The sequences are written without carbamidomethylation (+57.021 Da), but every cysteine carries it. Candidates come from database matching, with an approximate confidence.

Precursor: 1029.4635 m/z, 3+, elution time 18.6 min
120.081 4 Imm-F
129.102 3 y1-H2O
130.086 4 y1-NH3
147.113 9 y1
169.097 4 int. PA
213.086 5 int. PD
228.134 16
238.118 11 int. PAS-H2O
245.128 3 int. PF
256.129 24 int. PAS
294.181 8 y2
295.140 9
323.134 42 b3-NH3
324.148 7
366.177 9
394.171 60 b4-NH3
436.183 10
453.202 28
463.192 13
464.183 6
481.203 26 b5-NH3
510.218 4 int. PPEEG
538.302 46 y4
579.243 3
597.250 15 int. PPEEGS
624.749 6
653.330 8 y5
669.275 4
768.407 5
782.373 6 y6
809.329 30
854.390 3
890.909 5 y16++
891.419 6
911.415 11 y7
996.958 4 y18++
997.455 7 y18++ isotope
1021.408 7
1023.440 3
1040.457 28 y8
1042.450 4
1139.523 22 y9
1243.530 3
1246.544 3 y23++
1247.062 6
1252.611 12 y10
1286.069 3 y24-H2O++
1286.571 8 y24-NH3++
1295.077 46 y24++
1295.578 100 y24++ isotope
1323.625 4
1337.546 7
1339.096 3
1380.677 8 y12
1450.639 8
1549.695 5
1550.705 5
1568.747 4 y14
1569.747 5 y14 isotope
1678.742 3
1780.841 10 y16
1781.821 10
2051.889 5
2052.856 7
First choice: QNPASPPEEGSPDPDSTGALVEEEDPFFK 0.99
Modifications: none | Protein: Pigment epithelium-derived factor (SERPINF1, P36955) | Position in protein: 20-48 | Taxon: Homo sapiens | Precursor neutral mass: 3085.369 Da

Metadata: The sample was taken from Homo sapiens. Ions fragmented via HCD.